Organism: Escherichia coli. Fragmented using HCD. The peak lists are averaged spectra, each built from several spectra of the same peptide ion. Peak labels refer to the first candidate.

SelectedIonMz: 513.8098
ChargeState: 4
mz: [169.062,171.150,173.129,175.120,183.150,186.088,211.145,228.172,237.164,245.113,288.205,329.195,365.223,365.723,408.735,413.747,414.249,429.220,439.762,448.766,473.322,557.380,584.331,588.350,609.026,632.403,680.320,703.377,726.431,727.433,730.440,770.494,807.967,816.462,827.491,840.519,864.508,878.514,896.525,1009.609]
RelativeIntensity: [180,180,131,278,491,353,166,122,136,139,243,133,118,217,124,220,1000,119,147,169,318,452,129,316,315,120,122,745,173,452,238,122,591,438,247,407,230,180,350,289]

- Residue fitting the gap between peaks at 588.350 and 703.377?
  The difference is 115.027, which corresponds to aspartate (D), residue mass 115.027.

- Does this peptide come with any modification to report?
  No, none to report.

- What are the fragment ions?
  y1 +R = 175.120, y2 +L = 288.205, y4 +GK = 473.322, y4^2+ = 237.164, y5 +D = 588.350, y6 +D = 703.377, y7 +I = 816.462, y7^2+ = 408.735, y14^2+ = 807.967, y15^2+ +I = 864.508, y16^3+ +P = 609.026, b2 +VK = 228.172, b2-17 = 211.145

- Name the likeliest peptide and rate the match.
  #1 VKPITLRDVTIIDDGKLR - very high, 99%

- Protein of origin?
  Proline/betaine transporter (proP, P0C0L7), residues 7 to 24.